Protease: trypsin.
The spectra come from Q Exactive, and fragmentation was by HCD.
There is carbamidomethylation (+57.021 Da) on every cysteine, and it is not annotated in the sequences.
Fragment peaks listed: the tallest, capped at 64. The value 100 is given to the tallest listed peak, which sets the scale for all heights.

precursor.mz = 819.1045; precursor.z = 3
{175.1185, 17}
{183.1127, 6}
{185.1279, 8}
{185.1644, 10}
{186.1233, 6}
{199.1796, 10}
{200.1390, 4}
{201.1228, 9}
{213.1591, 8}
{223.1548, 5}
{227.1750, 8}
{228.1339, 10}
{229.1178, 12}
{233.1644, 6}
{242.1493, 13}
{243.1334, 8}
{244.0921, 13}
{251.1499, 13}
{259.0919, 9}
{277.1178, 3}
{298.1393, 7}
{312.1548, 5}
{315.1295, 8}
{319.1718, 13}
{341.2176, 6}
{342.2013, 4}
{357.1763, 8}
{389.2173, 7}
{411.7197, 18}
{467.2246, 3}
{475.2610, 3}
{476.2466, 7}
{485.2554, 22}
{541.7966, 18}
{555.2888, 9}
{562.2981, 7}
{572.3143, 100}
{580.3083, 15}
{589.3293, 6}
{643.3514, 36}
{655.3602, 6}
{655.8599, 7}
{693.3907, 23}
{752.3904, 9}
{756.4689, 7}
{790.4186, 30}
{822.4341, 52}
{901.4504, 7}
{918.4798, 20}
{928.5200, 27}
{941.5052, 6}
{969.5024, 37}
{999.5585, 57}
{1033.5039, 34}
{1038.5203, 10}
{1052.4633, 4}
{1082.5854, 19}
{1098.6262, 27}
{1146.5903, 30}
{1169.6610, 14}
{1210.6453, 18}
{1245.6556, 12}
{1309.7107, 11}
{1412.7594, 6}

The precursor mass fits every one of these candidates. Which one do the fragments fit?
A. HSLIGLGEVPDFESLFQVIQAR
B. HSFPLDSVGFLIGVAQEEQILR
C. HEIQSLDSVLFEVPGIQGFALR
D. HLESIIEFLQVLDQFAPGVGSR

Option D: HLESIIEFLQVLDQFAPGVGSR.

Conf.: 99%
Interpreted peaks:
y_1 175.1185
int(SI-H2O) 183.1127
int(VL-CO) 185.1644
int(II-CO) 199.1796
int(QV-CO) 200.1390
int(SI) 201.1228
int(VL) 213.1591
a_2 223.1548
int(II) 227.1750
int(QV) 228.1339
int(LD) 229.1178
int(LQ) 242.1493
int(LE) 243.1334
int(DQ) 244.0921
b_2 251.1499
int(EF) 277.1178
y_3 319.1718
int(LQV) 341.2176
int(LDQ) 357.1763
int(FLQ) 389.2173
b_7^2 411.7197
b_4 467.2246
y_5 475.2610
b_8-H2O^2 476.2466
b_8^2 485.2554
b_9^2 541.7966
y_6-NH3 555.2888
b_5-H2O 562.2981
y_6 572.3143
b_5 580.3083
y_7 643.3514
b_11^2 655.3602
b_11^2+i 655.8599
b_6 693.3907
y_8 790.4186
b_7 822.4341
y_9-NH3 901.4504
y_9 918.4798
a_8 941.5052
b_8 969.5024
y_10 1033.5039
b_9 1082.5854
y_11 1146.5903
b_10 1210.6453
y_12 1245.6556
b_11 1309.7107